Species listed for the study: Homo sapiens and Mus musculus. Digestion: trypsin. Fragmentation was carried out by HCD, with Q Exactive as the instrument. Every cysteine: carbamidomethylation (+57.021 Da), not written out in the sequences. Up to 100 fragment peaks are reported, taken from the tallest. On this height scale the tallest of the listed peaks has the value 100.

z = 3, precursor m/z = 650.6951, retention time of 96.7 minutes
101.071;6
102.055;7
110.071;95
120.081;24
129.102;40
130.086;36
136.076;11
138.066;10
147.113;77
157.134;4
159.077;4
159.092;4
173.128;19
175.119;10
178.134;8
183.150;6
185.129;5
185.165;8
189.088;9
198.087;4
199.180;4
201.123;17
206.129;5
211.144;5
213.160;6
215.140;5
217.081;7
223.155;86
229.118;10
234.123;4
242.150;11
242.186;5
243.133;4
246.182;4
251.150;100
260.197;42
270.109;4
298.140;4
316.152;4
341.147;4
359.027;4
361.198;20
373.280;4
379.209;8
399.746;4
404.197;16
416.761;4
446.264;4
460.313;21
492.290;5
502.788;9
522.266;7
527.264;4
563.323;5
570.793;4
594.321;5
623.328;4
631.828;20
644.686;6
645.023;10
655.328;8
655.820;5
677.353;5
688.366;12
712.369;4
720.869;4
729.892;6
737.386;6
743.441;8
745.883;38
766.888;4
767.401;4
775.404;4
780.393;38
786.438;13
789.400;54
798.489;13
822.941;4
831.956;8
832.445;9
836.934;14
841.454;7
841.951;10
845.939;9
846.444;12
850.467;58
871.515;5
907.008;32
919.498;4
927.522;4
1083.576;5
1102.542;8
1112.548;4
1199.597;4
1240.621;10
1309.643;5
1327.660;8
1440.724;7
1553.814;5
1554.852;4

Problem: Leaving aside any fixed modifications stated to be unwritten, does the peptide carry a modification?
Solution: No, none to report.

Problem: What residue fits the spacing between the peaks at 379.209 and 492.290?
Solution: Delta = 113.081; match: leucine or isoleucine (L/I) (residue mass 113.084).

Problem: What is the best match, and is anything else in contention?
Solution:
1) HLQLAIRGDEELDSLIK | firm, 99%

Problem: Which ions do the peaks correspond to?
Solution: 101.071 = immonium Q, 102.055 = immonium E, 110.071 = immonium H, 129.102 = y1-H2O, 130.086 = y1-NH3, 147.113 = y1, 157.134 = internal-LA-CO, 173.128 = internal-SL-CO, 185.129 = internal-LA, 201.123 = internal-SL, 215.140 = internal-EL-CO, 223.155 = a2, 229.118 = internal-LD, 242.150 = internal-LQ, 242.186 = y2-H2O, 243.133 = internal-EL, 251.150 = b2, 260.197 = y2, 298.140 = internal-LDS-H2O, 316.152 = internal-LDS, 361.198 = b3-H2O, 373.280 = y3, 379.209 = b3, 416.761 = b7^2, 460.313 = y4, 492.290 = b4, 502.788 = b9^2, 522.266 = y9-H2O^2, 631.828 = b11^2, 644.686 = precursor-H2O^3, 645.023 = precursor-NH3^3, 688.366 = b12^2, 729.892 = y13^2, 745.883 = b13^2, 780.393 = b14-H2O^2, 786.438 = y14^2, 789.400 = b14^2, 836.934 = b15-H2O^2, 841.454 = y15-H2O^2, 841.951 = y15-NH3^2, 845.939 = b15^2, 846.444 = b15^2 iso1, 850.467 = y15^2, 907.008 = y16^2, 1554.852 = y14-NH3